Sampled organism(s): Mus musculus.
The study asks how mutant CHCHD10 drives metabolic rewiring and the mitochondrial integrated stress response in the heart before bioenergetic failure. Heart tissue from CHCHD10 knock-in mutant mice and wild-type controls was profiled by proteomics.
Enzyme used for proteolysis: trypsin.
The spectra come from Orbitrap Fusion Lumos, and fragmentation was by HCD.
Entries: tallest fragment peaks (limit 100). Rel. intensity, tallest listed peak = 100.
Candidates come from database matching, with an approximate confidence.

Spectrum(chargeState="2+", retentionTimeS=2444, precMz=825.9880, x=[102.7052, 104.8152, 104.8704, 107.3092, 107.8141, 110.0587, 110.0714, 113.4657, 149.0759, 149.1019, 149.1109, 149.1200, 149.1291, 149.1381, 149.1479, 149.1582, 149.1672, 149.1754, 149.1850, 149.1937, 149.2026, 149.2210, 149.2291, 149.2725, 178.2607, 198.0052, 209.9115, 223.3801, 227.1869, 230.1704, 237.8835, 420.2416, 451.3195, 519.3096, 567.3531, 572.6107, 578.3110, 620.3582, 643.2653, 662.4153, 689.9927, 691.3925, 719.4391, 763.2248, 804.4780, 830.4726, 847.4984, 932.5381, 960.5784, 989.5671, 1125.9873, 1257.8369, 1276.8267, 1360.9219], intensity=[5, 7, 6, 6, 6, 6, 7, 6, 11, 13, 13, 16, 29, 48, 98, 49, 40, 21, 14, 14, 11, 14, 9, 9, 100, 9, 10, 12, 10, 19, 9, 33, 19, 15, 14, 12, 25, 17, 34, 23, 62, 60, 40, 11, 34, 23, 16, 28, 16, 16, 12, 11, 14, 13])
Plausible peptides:
#1 [+304.2071]-N[+0.9840]VTAIQGPGGK[+304.2071] (0.99)
Modified residues: a TMTpro tag on the N-terminus, deamidation on N1 and a TMTpro tag on K11
Monoisotopic mass: 1649.9598 Da
Precursor error: +1.0 ppm
Bond coverage: 8 of 10
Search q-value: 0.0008
Source protein: Isocitrate dehydrogenase [NAD] subunit alpha, mitochondrial (Idh3a, Q9D6R2)
Protein positions: 67-77
Species: Mus musculus
Assignments: b4 at 691.3925, y5 at 719.4391, b5 at 804.4780, b1 at 420.2416, b6 at 932.5381, y4 at 662.4153, y6-17 at 830.4726, y1 at 451.3195, b3 at 620.3582, y6 at 847.4984, b7 at 989.5671, y7 at 960.5784, b2 at 519.3096